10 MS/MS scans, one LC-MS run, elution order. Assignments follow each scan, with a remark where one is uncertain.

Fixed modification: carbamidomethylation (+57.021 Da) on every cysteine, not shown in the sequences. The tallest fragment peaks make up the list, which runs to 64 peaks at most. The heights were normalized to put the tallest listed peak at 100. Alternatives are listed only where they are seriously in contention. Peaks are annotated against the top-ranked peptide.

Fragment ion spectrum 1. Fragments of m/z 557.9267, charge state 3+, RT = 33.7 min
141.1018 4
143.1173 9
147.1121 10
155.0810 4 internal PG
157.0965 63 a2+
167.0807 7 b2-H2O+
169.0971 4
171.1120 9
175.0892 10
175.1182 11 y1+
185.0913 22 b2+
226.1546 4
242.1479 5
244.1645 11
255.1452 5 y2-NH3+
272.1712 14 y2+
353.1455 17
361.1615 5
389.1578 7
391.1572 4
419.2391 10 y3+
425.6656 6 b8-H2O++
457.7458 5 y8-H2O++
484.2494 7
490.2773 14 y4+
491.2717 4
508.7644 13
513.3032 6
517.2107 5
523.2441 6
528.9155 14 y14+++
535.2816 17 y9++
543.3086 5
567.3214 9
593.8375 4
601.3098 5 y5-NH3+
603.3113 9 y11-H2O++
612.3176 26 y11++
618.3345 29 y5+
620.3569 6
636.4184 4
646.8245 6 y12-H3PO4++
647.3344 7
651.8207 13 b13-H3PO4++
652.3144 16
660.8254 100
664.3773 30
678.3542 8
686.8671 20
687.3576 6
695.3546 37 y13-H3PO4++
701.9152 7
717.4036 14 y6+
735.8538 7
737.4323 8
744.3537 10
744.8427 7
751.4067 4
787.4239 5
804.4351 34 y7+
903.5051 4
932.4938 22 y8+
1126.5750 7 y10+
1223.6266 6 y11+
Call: SPPS[+79.9663]PGHQSVQAFPR
Est. probability: 0.99
Modified residues: phosphorylation on S4; Formula: C70H107N22O24P; Mass error: +1.0 ppm; Order not fixed by the main ion series: P3-S4

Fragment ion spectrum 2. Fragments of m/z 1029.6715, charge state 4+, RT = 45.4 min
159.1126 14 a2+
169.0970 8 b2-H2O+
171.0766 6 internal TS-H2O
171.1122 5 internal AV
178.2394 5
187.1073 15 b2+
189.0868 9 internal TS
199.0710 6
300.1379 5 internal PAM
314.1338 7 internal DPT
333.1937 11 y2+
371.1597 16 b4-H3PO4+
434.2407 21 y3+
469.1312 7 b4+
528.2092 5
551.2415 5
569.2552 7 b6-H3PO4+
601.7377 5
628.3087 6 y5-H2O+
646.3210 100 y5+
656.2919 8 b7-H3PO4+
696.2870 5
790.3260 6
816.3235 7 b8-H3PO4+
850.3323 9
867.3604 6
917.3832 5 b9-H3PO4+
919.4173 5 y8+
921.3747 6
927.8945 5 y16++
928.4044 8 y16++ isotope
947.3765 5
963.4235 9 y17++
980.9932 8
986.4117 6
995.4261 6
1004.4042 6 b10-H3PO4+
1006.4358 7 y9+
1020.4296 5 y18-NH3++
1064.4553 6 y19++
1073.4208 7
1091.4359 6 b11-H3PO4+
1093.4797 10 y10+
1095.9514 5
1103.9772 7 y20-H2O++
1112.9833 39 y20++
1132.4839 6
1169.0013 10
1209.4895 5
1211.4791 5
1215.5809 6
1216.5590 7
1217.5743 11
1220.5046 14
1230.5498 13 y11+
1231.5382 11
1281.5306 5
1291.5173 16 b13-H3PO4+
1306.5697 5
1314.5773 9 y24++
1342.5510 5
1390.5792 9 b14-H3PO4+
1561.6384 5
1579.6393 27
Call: SVS[+79.9663]DPTSCTSSEAVSTSQPAMAACQHQHSSTGDPDTWK
Est. probability: 0.45
Could also be: S[+79.9663]VSDPTSCTSSEAVSTSQPAMAACQHQHSSTGDPDTWK (0.15); SVSDPTS[+79.9663]CTSSEAVSTSQPAMAACQHQHSSTGDPDTWK (0.10); SVSDPTSCTS[+79.9663]SEAVSTSQPAMAACQHQHSSTGDPDTWK (0.05)
The site of the modification is ambiguous.

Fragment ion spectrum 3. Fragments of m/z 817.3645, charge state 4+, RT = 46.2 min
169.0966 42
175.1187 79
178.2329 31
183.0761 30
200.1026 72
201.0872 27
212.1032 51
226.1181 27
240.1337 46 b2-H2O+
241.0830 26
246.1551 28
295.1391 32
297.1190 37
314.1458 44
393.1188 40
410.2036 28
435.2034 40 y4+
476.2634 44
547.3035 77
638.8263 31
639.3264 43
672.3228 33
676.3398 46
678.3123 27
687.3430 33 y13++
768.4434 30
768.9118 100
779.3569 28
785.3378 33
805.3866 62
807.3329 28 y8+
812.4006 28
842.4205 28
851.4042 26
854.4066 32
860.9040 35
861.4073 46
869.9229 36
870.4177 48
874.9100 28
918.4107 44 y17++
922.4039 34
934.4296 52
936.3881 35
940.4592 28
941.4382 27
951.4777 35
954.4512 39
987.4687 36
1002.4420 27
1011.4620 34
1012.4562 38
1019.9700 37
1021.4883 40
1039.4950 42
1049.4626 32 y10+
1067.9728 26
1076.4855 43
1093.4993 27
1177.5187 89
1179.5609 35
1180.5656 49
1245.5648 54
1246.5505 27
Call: EKS[+79.9663]PPDQSAVPNTPPST[+79.9663]PVKLEEAGDGCAK
Est. probability: 0.15
Could also be: EKS[+79.9663]PPDQSAVPNTPPS[+79.9663]TPVKLEEAGDGCAK (0.15); EKSPPDQS[+79.9663]AVPNTPPST[+79.9663]PVKLEEAGDGCAK (0.15); EKSPPDQSAVPNT[+79.9663]PPST[+79.9663]PVKLEEAGDGCAK (0.10)
The site of the modification is ambiguous.

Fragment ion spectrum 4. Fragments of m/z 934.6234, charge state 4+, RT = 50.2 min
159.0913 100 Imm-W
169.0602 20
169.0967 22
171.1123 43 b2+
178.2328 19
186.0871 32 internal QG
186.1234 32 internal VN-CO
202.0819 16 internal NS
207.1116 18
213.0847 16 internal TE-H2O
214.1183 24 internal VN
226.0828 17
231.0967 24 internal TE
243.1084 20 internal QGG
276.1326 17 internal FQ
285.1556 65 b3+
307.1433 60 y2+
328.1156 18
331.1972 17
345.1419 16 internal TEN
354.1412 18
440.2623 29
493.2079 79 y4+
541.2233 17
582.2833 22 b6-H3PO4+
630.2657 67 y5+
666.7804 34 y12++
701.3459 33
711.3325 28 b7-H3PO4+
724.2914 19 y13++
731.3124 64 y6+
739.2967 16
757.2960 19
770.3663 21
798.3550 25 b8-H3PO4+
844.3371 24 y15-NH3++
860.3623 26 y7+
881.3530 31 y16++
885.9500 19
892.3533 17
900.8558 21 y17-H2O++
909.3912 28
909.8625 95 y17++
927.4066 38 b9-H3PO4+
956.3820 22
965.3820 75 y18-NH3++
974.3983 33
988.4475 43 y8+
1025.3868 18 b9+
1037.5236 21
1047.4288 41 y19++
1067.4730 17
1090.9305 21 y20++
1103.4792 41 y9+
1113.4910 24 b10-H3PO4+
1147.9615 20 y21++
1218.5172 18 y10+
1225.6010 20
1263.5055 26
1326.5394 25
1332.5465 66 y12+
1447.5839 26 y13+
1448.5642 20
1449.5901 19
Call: AVNVS[+79.9663]EESEWTENSFQGGQEDGGDDKETHGECK
Est. probability: 0.80
Could also be: AVNVSEES[+79.9663]EWTENSFQGGQEDGGDDKETHGECK (0.15)
The site of the modification is ambiguous.

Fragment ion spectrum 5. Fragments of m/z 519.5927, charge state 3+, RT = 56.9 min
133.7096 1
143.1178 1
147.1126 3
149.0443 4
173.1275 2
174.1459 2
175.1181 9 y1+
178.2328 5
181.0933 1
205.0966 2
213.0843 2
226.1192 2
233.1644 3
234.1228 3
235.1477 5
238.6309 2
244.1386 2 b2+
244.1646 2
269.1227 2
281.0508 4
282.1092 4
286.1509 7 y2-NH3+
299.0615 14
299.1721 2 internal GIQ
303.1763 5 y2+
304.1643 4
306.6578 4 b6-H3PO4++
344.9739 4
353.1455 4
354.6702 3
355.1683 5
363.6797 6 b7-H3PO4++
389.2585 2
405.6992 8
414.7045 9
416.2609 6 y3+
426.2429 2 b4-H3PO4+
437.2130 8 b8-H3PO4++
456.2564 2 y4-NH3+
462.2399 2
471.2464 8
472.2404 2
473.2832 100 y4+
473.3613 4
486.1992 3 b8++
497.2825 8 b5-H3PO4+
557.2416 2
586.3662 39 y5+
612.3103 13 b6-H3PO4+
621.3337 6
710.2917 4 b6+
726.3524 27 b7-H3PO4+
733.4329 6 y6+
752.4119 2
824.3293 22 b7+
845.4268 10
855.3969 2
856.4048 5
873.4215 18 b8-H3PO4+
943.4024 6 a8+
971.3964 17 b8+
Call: RSLS[+79.9663]ADNFIGIQR
Est. probability: 0.90
Could also be: RS[+79.9663]LSADNFIGIQR (0.10)
The site of the modification is ambiguous.
Modified residues: phosphorylation on S4; Formula: C63H106N21O23P; Mass error: +3.5 ppm; Order not fixed by the main ion series: R1-S2, L3-D6

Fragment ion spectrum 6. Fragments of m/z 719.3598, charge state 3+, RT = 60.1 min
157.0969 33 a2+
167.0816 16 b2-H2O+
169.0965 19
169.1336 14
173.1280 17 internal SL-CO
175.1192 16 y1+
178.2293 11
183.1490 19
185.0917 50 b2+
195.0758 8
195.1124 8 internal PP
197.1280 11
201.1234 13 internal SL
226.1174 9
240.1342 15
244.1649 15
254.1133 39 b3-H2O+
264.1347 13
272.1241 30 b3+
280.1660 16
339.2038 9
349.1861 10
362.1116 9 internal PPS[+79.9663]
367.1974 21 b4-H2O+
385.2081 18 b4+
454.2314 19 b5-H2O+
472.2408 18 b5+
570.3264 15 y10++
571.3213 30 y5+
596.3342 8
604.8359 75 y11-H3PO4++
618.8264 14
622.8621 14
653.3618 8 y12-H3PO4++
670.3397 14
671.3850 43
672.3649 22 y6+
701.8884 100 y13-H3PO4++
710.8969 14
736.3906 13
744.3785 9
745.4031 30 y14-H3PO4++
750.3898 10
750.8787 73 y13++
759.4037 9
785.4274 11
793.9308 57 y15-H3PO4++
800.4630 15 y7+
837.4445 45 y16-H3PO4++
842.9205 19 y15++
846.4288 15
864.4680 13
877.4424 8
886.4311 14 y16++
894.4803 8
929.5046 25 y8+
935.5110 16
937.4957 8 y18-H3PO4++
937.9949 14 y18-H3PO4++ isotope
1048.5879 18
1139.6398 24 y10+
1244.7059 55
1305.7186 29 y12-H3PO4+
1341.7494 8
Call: SPSLSPSPPS[+79.9663]PIEKTPLGER
Est. probability: 0.99
Modified residues: phosphorylation on S10; Formula: C91H151N24O34P; Mass error: +0.6 ppm; Order not fixed by the main ion series: S1-P2, P6-S7, P8-S10, P11-I12, P16-E19

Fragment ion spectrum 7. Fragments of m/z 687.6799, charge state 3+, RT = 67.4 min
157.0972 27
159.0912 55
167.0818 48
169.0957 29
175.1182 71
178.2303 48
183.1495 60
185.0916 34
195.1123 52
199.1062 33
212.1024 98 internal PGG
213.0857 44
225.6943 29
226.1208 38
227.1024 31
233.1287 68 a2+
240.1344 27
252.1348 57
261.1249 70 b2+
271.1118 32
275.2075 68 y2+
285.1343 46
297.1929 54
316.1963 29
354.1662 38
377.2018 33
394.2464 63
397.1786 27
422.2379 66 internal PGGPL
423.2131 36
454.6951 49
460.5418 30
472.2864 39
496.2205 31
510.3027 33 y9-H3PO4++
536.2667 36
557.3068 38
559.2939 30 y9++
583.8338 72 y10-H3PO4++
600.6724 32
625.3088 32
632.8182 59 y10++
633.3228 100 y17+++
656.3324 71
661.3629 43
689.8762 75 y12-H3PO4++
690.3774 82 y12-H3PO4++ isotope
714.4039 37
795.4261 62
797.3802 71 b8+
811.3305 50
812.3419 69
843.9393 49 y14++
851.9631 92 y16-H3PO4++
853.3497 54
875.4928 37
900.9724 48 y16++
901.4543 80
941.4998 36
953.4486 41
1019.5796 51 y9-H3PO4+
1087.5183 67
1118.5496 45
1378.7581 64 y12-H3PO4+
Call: YPGGPLPDFPNHS[+79.9663]LTLKK
Est. probability: 0.75
Could also be: YPGGPLPDFPNHSLT[+79.9663]LKK (0.15)
The site of the modification is ambiguous.

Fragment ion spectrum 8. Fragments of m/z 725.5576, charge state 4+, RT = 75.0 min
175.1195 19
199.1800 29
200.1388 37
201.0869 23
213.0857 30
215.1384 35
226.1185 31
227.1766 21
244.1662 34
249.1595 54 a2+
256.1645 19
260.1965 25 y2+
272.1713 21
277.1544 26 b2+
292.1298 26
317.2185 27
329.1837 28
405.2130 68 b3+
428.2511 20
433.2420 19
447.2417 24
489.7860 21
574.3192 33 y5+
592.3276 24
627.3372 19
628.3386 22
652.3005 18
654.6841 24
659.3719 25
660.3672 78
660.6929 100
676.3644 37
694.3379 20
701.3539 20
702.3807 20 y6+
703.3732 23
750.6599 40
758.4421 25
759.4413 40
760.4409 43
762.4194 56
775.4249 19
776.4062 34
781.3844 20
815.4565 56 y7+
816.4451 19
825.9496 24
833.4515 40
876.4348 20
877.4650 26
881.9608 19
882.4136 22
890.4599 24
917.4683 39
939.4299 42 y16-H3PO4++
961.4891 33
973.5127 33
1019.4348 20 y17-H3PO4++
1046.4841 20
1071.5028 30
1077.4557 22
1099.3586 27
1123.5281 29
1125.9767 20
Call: IYQFPDCDS[+79.9663]DEDEDFKLQDQALK
Est. probability: 0.90
Modified residues: phosphorylation on S9; Formula: C122H180N29O49PS; Mass error: +2.4 ppm; Order not fixed by the main ion series: I1-Y2, F4-K16, D19-A21, L22-K23

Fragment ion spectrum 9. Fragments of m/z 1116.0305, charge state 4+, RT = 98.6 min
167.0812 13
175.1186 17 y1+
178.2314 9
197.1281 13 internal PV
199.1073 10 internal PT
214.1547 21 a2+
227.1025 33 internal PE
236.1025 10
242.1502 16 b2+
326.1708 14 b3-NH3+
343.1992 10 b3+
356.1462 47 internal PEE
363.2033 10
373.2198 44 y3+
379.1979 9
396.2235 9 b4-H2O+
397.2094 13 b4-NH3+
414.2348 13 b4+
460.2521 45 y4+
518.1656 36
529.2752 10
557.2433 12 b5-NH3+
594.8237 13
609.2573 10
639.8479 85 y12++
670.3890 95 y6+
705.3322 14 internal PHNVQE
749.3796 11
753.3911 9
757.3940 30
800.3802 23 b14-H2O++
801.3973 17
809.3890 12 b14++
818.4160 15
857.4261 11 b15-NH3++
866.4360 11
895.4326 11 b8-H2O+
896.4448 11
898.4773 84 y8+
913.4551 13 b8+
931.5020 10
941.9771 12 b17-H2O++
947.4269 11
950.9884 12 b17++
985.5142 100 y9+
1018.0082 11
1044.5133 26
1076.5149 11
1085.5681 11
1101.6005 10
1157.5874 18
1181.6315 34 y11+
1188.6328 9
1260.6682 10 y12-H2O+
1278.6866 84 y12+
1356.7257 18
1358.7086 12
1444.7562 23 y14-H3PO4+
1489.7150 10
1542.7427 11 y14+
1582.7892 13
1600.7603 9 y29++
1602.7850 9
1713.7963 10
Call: QLTACPELPHNVQEILGLAQPEEPSS[+79.9663]PS[+79.9663]PPVSPMPLSPTR
Est. probability: 0.70
Could also be: QLTACPELPHNVQEILGLAQPEEPS[+79.9663]SPS[+79.9663]PPVSPMPLSPTR (0.20)
The site of the modification is ambiguous.

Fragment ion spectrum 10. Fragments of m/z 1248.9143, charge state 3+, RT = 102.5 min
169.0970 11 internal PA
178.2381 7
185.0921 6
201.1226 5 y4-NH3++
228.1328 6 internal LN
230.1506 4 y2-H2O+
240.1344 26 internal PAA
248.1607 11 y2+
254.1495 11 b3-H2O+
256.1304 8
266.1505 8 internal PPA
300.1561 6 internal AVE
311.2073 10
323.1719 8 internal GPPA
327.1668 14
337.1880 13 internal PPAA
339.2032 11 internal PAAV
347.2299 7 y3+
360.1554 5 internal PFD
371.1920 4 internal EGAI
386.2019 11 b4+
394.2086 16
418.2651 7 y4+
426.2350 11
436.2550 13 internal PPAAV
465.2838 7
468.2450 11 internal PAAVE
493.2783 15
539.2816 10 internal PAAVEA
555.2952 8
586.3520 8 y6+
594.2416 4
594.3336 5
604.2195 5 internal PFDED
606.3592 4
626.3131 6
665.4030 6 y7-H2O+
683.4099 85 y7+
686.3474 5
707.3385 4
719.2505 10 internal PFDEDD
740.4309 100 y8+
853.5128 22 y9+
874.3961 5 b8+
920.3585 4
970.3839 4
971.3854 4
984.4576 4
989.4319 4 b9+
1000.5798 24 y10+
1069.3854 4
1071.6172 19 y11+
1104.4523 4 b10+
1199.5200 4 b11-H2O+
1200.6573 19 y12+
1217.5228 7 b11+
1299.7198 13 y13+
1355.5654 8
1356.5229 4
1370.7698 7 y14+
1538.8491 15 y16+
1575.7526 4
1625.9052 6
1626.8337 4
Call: ASLNPFDEDDLSS[+79.9663]PTEGAIS[+79.9663]PAAVEAFLGPPAAVTK
Est. probability: 0.35
Could also be: ASLNPFDEDDLS[+79.9663]S[+79.9663]PTEGAISPAAVEAFLGPPAAVTK (0.25); ASLNPFDEDDLSS[+79.9663]PT[+79.9663]EGAISPAAVEAFLGPPAAVTK (0.15); ASLNPFDEDDLS[+79.9663]SPTEGAIS[+79.9663]PAAVEAFLGPPAAVTK (0.05)
The site of the modification is ambiguous.

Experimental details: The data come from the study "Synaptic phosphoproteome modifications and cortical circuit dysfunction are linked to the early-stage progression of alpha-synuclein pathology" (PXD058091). The sample was obtained from Mus musculus. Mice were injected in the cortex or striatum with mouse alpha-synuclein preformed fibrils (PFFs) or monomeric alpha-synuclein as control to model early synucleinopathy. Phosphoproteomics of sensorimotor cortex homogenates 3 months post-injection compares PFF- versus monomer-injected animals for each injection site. Sample conditions: strain: C57; material: sensorimotor cortex homogenate; treatment: alpha-synuclein preformed fibrils; time: 3 months post-injection; extract: phosphopeptide enrichment (PolyMAC). Enzymatic digestion was performed using trypsin. Instrument: Orbitrap Fusion Lumos (fragmentation by HCD).